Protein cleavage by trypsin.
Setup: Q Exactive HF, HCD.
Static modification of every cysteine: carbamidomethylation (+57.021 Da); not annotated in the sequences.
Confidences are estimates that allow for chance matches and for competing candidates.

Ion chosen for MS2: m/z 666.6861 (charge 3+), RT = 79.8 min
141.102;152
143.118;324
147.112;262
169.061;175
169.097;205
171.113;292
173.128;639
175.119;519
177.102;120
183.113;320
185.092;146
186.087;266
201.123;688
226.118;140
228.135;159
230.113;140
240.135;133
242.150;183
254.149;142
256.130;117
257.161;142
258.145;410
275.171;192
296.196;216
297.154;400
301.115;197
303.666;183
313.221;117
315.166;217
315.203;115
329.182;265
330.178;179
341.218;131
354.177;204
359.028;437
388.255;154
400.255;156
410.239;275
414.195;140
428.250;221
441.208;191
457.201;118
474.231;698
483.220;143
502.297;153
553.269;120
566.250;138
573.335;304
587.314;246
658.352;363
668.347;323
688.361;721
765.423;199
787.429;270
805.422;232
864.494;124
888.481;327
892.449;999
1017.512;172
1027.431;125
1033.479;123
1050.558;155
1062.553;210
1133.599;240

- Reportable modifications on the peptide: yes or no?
  No, none to report.

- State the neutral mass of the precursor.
  Evaluating 3 × (m/z − 1.00728) gives 1997.036 Da.

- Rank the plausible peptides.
  LSLGGISPAGQETVDANLQK (99%)

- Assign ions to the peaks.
  147.112 (y(1)) | 173.128 (a(2)) | 183.113 (b(2)-18) | 201.123 (b(2)) | 226.118 (internal PAG) | 228.135 (internal LGG) | 256.130 (internal SPA) | 257.161 (y(2)-18) | 258.145 (y(2)-17) | 275.171 (y(2)) | 296.196 (b(3)-18) | 301.115 (internal DAN) | 315.166 (internal SLGG) | 341.218 (internal LGGI) | 354.177 (internal PAGQ) | 388.255 (y(3)) | 400.255 (a(5)) | 410.239 (b(5)-18) | 414.195 (internal DANL) | 428.250 (b(5)) | 483.220 (internal PAGQE) | 502.297 (y(4)) | 573.335 (y(5)) | 688.361 (y(6)) | 787.429 (y(7)) | 888.481 (y(8)) | 1017.512 (y(9))
Likely co-fragmented peptide: VTAGISFAIPSDR/2 at m/z 667.36, with 175.119 (y(1)) | 329.182 (b(4)) | 474.231 (y(4)) | 587.314 (y(5)) | 658.352 (y(6)) | 805.422 (y(7)) | 892.449 (y(8)) | 1062.553 (y(10)) | 1133.599 (y(11))